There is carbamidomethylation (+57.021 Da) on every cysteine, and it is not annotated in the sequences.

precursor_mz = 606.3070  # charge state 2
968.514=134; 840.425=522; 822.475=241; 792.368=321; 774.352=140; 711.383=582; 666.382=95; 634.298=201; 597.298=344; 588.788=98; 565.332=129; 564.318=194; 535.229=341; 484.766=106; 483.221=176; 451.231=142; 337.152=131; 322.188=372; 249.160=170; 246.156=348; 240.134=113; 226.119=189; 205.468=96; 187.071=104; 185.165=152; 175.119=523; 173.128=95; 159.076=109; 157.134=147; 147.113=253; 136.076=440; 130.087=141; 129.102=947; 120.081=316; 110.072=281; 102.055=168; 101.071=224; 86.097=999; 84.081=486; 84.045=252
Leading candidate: ENKEFLEFR
Certainty: 0.99
Chemical formula: C55H82N14O17
Calculated monoisotopic mass: 1210.5982 Da
Error: +1.0 ppm
Matched intensity: 49%
Bond coverage: 7 of 8
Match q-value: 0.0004
Organism: Homo sapiens
Peak labels: immonium E-H2O = 84.045, immonium K-NH3 = 84.081, immonium L/I = 86.097, a1 = 102.055, immonium F = 120.081, y1 = 175.119, y2 = 322.188, y3 = 451.231, b4-H2O = 483.221, y7++ = 484.766, y4 = 564.318, prec-H2O++ = 597.298, y5 = 711.383, y6 = 840.425, y7 = 968.514

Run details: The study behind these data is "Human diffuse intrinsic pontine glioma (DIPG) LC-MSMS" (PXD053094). Sample origin: Homo sapiens. The study examines how H3.3K27M oncohistones drive CREB5/ID1 expression to sustain stem-like states in diffuse intrinsic pontine glioma cells, and how CREB5 cooperates with BRG1. Flag-tag immunoprecipitation coupled with mass spectrometry was used to identify interaction partners of a Flag-tagged bait, compared with an empty-vector control. The sample: material: anti-Flag immunoprecipitate from whole-cell lysate; extract: Flag affinity pull-down, SDS-PAGE gel bands. Proteins were digested with trypsin. Instrument: Q Exactive HF; fragmentation: HCD.